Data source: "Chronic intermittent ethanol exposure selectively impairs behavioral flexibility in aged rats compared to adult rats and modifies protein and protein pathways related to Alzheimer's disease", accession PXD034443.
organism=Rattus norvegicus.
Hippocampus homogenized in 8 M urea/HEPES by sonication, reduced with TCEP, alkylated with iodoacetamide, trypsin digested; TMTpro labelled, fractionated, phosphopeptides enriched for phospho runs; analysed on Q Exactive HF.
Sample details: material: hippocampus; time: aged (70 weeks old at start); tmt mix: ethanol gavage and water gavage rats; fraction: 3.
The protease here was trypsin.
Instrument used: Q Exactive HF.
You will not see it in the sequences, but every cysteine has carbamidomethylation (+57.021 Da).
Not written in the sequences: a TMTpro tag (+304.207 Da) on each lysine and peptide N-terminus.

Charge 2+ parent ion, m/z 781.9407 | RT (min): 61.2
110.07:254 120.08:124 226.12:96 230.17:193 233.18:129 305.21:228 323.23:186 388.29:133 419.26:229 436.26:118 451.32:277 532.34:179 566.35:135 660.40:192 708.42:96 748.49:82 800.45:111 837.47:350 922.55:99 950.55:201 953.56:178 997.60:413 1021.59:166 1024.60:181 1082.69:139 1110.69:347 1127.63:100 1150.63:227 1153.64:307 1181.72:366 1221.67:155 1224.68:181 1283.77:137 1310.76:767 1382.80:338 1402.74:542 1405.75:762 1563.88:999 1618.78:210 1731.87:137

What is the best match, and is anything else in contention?
MKEIAEAY (very likely)

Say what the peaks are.
whole tag (305.21), b1 (436.26), b3 (997.60), a4 (1082.69), b4 (1110.69), y7 (1127.63), b5 (1181.72), b6 (1310.76)